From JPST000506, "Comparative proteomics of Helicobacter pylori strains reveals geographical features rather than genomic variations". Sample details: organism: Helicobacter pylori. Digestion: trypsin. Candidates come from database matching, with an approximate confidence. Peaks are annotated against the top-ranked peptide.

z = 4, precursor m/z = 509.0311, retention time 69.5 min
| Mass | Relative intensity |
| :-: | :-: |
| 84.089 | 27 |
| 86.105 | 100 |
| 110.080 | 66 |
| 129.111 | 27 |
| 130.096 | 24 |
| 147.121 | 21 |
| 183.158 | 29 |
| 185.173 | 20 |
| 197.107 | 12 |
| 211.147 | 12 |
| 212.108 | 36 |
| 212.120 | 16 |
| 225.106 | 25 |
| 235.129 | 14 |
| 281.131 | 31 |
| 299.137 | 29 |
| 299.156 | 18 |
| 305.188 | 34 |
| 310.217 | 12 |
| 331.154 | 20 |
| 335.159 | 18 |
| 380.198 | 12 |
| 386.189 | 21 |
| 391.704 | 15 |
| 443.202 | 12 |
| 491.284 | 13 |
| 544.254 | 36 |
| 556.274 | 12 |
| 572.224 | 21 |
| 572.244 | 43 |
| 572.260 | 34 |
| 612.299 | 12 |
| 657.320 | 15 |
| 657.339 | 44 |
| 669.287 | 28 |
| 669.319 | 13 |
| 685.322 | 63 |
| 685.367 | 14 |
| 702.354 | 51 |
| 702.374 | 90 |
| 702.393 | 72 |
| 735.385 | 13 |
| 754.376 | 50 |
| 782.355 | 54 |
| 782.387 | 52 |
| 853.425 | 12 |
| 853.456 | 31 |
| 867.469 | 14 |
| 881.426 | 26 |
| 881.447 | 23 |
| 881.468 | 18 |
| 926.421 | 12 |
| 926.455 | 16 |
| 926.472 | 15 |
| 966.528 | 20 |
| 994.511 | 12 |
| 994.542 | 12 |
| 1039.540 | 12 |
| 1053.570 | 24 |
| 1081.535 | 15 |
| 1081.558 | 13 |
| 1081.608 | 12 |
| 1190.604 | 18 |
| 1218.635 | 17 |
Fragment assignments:
299.137: internal PNS
305.188: y3
491.284: y5
556.274: b6
657.339: b13-H2O++
685.322: b7
702.374: y7
782.387: b8
926.472: y9
994.542: b10
1039.540: y10
Candidates, best first: {"LGGDRGEPIVISHPNSVSAK": "90%"}
Formula: C87H145N27O29
Calculated monoisotopic mass: 2032.0702 Da
Precursor error: +12.3 ppm
Intensity explained: 22%
Protein: Iron-sulfur cluster carrier protein (mrp, O24999)
Species: Helicobacter pylori
Neutral mass: 2032.095 Da